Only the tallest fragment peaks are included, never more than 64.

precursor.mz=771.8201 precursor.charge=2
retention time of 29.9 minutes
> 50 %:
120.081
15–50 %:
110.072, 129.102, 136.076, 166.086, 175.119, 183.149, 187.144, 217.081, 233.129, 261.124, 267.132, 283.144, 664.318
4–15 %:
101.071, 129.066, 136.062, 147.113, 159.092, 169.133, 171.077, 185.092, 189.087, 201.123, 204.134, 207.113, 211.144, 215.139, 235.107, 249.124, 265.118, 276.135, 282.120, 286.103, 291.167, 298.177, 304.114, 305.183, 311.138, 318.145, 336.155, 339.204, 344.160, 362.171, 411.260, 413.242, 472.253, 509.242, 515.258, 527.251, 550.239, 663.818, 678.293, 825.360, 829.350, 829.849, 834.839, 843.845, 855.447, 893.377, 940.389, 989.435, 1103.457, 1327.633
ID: FYEYDFDEETGK 95%
PTMs: none
Elemental formula: C71H91N13O26
Precursor error: +3.8 ppm
Explained intensity: 30%
Backbone bonds with an ion: 8 of 11
Taxon: Saccharomyces cerevisiae
Peptide ends: one end was not made by the enzyme
Labelled peaks: 120.081 is F immonium, 129.102 is y1-H2O, 136.076 is Y immonium, 147.113 is y1, 204.134 is y2, 283.144 is a2, 305.183 is y3, 311.138 is b2, 678.293 is y6, 825.360 is y7, 940.389 is y8, 1103.457 is y9

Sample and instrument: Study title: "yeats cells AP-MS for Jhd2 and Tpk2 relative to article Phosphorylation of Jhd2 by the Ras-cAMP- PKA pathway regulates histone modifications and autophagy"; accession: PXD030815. Sampled organism(s): Saccharomyces cerevisiae. Recorded for this sample: material: affinity-purified protein complexes from cell lysate; medium: YPD rich medium; time: grown to OD600 1.0; extract: anti-FLAG or IgG bead affinity purification, on-bead trypsin digest. Digestion protease: trypsin. Spectra from Q Exactive HF, fragmentation method HCD.